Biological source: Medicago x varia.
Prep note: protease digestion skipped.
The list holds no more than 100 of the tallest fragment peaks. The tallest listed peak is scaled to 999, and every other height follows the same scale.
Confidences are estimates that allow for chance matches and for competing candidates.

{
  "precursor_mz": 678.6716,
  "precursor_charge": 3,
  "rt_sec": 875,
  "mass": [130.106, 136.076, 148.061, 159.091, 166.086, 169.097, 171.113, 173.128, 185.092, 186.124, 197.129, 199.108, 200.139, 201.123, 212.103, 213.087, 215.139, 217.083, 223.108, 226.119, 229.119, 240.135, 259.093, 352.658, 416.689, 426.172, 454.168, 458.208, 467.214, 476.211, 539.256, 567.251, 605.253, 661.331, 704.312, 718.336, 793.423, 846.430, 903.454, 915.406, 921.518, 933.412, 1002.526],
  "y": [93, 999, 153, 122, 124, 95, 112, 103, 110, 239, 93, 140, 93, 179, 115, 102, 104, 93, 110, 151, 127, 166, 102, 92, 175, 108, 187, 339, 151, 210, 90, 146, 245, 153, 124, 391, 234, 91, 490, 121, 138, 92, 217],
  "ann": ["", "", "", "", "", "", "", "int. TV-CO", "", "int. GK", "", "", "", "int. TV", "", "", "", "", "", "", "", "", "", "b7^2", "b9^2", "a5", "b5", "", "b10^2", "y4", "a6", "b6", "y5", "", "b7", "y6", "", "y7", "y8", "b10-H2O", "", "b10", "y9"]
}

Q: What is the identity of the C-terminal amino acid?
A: Aspartate, i.e. D.

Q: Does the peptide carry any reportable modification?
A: No, nothing to report.

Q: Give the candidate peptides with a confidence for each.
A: SGGDHIHAGTVVGKLEGERD (very high, 99%)

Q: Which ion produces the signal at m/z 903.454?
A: The signal at m/z 903.454 corresponds to y8, namely the last 8 residues (GKLEGERD), charge 1+.